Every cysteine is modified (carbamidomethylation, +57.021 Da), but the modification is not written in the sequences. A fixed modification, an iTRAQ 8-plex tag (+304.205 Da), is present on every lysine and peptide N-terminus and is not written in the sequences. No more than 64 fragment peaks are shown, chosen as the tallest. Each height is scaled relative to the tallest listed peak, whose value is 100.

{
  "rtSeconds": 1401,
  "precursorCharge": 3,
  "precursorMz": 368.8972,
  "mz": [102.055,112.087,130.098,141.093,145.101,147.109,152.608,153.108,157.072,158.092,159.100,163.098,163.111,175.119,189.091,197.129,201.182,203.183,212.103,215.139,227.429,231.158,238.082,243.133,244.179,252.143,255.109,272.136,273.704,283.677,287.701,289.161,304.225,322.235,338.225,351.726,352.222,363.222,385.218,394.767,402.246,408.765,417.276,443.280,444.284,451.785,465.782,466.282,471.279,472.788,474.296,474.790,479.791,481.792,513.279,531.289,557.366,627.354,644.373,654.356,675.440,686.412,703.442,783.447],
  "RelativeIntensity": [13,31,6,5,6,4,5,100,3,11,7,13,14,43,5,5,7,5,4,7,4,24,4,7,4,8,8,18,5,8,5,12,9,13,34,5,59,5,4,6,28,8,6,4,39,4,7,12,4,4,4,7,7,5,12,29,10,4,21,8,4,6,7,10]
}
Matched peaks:
  102.055 E immonium
  112.087 R-NH3 immonium
  158.092 y1-NH3
  175.119 y1
  272.136 y2-NH3
  289.161 y2
  363.222 parent-NH3^3
  385.218 y3-NH3
  402.246 y3
  513.279 y4-H2O
  531.289 y4
  644.373 y5
Possible peptides:
  VGLEINR 90%
Mods: only the fixed ones | Intensity explained: 29% | Bonds covered: 5 of 6 | Order not fixed by the main ion series: V1-G2

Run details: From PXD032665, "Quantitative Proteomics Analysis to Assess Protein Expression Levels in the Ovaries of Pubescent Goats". Sample source (organism): Capra hircus. Recorded for this sample: strain: Anhui white goat; material: ovary; itraq mix: prepubertal and pubertal ovaries. Protein cleavage by trypsin. Data were collected on Q Exactive HF.